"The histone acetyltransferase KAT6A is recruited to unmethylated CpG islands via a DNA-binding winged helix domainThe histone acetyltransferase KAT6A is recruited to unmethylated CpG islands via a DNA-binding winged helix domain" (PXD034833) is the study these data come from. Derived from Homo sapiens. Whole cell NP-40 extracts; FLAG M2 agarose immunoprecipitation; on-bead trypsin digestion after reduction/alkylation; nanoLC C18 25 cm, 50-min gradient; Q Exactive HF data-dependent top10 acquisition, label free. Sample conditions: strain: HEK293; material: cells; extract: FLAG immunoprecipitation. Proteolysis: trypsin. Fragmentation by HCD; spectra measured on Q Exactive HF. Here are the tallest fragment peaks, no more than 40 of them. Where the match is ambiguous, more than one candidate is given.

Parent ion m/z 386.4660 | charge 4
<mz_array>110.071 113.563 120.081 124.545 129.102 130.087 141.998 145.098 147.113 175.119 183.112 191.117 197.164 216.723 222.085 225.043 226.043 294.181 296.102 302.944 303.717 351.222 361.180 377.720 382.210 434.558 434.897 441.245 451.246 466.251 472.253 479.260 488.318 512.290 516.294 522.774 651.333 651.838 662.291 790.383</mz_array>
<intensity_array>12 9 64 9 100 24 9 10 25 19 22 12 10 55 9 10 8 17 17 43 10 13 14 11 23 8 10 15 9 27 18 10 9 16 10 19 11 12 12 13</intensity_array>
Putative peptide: KIFRDEGGKAFFK (almost certain)
Precursor error: -0.4 ppm
Backbone bonds with an ion: 7 of 12
From protein: ADP/ATP translocase 3 (SLC25A6, P12236)
Position in protein: 260-272
Taxon: Homo sapiens
Observed mass: 1541.835 Da
Fragment annotation: 120.081: imm(F), 129.102: y1-H2O, 130.087: y1-NH3, 147.113: y1, 294.181: y2, 377.720: y7++, 382.210: precursor-NH3++++, 434.558: y11+++, 434.897: y11+++ iso1, 441.245: y3, 466.251: b12+++, 472.253: y12+++, 512.290: y4, 516.294: b9++, 651.333: y11++, 651.838: y11++ iso1